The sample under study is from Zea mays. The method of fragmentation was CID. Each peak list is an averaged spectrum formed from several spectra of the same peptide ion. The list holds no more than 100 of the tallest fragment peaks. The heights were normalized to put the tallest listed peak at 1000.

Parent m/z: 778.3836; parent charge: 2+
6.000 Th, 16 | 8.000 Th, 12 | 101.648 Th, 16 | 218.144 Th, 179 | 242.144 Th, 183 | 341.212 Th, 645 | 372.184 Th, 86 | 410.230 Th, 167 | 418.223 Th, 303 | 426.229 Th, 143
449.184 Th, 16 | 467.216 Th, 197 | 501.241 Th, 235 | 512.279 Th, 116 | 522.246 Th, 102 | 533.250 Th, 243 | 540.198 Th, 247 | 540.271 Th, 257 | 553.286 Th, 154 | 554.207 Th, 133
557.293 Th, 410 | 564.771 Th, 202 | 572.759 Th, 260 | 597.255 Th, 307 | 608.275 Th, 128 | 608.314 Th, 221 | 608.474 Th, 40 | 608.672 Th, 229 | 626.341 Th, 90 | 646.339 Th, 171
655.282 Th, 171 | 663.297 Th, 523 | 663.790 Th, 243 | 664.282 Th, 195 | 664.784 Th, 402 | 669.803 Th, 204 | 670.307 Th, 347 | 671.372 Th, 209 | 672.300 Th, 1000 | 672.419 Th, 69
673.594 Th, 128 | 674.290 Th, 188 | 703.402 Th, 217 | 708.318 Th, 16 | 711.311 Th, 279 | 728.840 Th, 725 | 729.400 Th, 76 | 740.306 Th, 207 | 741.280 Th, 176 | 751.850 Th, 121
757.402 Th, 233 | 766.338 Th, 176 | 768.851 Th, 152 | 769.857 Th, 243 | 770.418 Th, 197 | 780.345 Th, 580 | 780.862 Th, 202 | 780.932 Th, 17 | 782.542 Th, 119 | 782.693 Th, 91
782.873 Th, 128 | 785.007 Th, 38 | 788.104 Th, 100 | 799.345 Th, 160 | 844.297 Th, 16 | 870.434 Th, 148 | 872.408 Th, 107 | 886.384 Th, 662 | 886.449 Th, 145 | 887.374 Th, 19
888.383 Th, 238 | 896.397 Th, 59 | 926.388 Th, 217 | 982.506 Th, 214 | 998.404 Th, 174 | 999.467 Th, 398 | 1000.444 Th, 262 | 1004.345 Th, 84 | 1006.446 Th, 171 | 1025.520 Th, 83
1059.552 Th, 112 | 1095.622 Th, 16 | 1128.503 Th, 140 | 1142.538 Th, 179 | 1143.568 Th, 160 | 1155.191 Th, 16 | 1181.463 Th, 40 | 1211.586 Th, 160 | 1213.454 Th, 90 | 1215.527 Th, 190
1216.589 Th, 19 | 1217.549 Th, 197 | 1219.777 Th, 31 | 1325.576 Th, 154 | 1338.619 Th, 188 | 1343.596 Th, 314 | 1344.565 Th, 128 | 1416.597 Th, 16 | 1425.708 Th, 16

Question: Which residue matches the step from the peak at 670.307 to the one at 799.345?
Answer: For a gap of 129.038, the match is glutamate (E), with residue mass 129.043.

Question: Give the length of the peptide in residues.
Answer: It contains 14 residues.

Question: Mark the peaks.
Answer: 218.144 = y2, 418.223 = y4, 533.250 = y5, 670.307 = y6, 799.345 = y7, 886.384 = y8, 999.467 = y9, 1128.503 = y10, 564.771 = y10 2+, 1215.527 = y11, 608.275 = y11 2+, 1343.596 = y12, 672.300 = y12 2+, 728.840 = y13 2+, 341.212 = b3, 557.293 = b5, 757.402 = b7, 886.449 = b8, 1338.619 = b12, 669.803 = b12 2+, 1325.576 = y12-H2O, 663.297 = y12-H2O 2+, 663.790 = y12-NH3 2+, 410.230 = b4-H2O, 540.271 = b5-NH3, 1006.446 = b9-NH3, 729.400 = a7, 769.857 = p-NH3 2+, 242.144 = LQ internal, 467.216 = LSEH internal, 664.282 = y12-NH3 2+ 13C, 887.374 = y8 13C

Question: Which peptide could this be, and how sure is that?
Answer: VLQSELSEHDAEAK 0.99